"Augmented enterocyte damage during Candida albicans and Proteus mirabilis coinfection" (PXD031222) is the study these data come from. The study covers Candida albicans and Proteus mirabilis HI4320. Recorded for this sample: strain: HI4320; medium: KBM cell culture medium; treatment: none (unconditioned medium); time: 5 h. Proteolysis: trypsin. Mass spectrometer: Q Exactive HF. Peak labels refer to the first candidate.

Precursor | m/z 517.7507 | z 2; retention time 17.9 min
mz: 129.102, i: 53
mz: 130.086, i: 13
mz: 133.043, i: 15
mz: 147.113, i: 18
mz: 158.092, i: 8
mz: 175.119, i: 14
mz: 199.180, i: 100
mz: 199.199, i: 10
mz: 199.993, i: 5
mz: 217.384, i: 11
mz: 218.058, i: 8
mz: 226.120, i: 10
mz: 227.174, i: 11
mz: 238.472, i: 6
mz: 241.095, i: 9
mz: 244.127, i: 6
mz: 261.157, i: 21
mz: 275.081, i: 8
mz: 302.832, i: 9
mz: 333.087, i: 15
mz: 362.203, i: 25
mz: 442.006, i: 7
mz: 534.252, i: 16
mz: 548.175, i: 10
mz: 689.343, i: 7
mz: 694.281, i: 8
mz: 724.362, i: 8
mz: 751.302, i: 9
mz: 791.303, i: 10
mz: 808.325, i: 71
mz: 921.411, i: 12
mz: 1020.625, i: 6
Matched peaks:
ion	m/z
y1 +K	147.11
y2 +N	261.16
y3 +T	362.20
y5 +GD	534.25
y6 +C(cam)	694.28
y7 +G	751.30
y8 +G	808.33
y9 +I	921.41
b2 +II	227.17
y1-18	129.10
y1-17	130.09
y2-17	244.13
y8-17	791.30
a2	199.18
GC(cam) internal	218.06
GGC(cam) internal	275.08
C(cam)GD internal	333.09
imm C(cam)	133.04
Sequences that fit:
  IIGGC(cam)GDTNK	0.99
Modifications: carbamidomethylation on C5; Calculated mass: 1033.4862 Da; Bonds covered: 8 of 9; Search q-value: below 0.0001; Measured neutral mass: 1033.487 Da